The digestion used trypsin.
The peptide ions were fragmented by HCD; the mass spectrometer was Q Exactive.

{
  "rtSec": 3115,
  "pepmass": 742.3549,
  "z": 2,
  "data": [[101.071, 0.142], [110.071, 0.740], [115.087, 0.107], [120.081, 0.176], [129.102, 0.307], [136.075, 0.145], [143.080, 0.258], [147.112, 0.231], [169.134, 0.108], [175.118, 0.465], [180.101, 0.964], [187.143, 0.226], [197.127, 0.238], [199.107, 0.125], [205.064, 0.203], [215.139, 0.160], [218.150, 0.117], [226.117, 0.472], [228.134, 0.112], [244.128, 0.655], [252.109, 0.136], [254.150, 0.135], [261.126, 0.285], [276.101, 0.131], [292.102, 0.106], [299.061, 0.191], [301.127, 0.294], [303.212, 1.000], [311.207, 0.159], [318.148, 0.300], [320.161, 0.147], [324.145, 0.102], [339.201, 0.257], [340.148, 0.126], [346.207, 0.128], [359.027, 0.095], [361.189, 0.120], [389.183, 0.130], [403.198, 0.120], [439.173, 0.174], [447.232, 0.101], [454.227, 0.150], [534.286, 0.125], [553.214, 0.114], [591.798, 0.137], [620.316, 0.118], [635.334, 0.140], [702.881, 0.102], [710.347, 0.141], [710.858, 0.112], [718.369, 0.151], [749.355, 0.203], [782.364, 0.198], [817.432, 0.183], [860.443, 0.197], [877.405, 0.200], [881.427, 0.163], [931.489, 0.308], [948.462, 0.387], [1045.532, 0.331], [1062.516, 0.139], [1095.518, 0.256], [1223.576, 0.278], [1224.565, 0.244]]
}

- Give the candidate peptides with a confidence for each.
  LM(ox)GAFAQEMADKR [near certain]

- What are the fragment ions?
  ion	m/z
y2	303.21
y1	175.12
y8	948.46
b3	318.15
b2	261.13
y11	1223.58
y9	1095.52
b2-CH4SO	197.13
y6	749.36
y7	877.41
immonium F	120.08
immonium Q	101.07
p-CH4SO 2+	710.35
b3-CH4SO	254.15
internal M(ox)GA	276.10
b4	389.18
a4	361.19
y5	620.32
Looks chimeric with: AATLNMVM(ox)TSTGAAK (2+, m/z 741.86): b2 143.08, y1 147.11, y2 218.15, b3 244.13, y4 346.21, y6 534.29, y7 635.33, y8 782.36